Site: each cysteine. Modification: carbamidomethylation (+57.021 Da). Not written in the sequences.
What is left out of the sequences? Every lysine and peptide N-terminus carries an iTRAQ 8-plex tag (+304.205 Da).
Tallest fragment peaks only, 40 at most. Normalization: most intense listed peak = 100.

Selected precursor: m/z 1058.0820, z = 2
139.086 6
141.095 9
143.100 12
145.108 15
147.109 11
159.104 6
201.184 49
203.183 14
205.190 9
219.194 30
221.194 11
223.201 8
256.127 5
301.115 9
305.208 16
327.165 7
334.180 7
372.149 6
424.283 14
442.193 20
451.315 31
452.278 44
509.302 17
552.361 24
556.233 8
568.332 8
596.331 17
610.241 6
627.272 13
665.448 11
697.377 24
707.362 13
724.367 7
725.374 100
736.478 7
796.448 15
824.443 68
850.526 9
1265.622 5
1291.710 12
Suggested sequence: FGSEVPSAADNALTK 0.99
Theoretical neutral mass: 2114.1469 Da | Precursor error: +1.2 ppm | Cleavages seen: 10 of 14 | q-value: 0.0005 | Protein: V-SNARE coiled-coil homology domain-containing protein (PTTT1_LOCUS37370, A0A8J9X618) | Residues: 33-47 | Stretches of unproven order: P6-D10
Assigned peaks: 725.374: b4; 824.443: b5; 452.278: b1; 451.315: y1; 697.377: a4; 552.361: y2; 442.193: int PSAAD; 596.331: b3; 509.302: b2; 796.448: a5; 424.283: a1; 707.362: b4-18; 1291.710: y10; 665.448: y3; 301.115: int ADN; 850.526: y5; 556.233: int PSAADN; 568.332: a3; 736.478: y4; 327.165: int PSAA; 372.149: int AADN; 1265.622: b10; 256.127: int PSA

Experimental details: The sample analysed here came from Phaeodactylum tricornutum. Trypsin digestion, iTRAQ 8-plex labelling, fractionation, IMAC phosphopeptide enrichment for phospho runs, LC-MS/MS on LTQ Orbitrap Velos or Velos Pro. Sample details: material: cells. Proteins were digested with trypsin. The peptides were measured on LTQ Orbitrap Velos.